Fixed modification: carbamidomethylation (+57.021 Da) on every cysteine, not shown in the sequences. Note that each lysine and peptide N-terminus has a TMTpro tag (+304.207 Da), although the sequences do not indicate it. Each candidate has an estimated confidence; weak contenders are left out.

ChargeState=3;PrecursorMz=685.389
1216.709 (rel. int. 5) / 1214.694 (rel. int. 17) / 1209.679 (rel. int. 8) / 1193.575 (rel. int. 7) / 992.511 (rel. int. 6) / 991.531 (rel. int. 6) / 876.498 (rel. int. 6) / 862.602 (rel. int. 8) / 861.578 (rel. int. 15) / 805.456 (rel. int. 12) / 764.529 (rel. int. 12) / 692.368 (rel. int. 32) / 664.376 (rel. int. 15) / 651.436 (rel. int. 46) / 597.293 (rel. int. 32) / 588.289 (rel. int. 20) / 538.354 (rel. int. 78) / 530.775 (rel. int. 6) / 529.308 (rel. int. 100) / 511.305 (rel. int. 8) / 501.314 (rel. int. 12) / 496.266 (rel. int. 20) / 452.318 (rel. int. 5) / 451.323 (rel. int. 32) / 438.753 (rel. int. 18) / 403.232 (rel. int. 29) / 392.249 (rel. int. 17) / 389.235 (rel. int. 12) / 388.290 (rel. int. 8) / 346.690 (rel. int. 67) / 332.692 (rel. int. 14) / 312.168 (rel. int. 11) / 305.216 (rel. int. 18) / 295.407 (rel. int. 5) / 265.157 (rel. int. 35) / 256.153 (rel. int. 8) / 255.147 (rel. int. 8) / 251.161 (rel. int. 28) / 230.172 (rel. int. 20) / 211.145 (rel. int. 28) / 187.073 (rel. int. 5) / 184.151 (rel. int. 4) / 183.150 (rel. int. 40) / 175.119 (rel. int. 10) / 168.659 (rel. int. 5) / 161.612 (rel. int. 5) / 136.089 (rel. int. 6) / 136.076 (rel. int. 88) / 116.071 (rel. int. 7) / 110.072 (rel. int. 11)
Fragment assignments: 451.323 (y1), 538.354 (y2), 651.436 (y3), 764.529 (y4), 861.578 (y5), 392.249 (b1), 529.308 (b2), 265.157 (b2++), 692.368 (b3), 346.690 (b3++), 805.456 (b4), 403.232 (b4++), 876.498 (b5), 438.753 (b5++), 991.531 (b6), 496.266 (b6++), 1193.575 (b8), 597.293 (b8++), 511.305 (b2-H2O), 256.153 (b2-H2O++), 530.775 (b7-H2O++), 588.289 (b8-H2O++), 501.314 (a2), 664.376 (a3), 183.150 (internal PL-CO), 187.073 (internal AD), 211.145 (internal PL), 110.072 (immonium H), 136.076 (immonium Y), 305.216 (whole tag)
Sequence: SHYLADSDPLISK
Reliability: 0.99
Elemental formula: C80[13C]14H150N18[15N]4O28; Calculated monoisotopic mass: 2053.1341 Da; Matched intensity: 81%; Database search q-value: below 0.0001; Protein: Actin-binding LIM protein 3 (Ablim3, Q69ZX8); Protein's organism: Mus musculus

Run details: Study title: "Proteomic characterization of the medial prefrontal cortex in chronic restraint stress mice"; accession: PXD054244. Sample organism: Mus musculus. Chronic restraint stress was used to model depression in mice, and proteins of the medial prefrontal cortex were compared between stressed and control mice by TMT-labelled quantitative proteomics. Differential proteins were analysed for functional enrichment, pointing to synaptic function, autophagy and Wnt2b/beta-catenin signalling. The sample: material: medial prefrontal cortex. Protease: trypsin. Spectrometer: Orbitrap Fusion Lumos.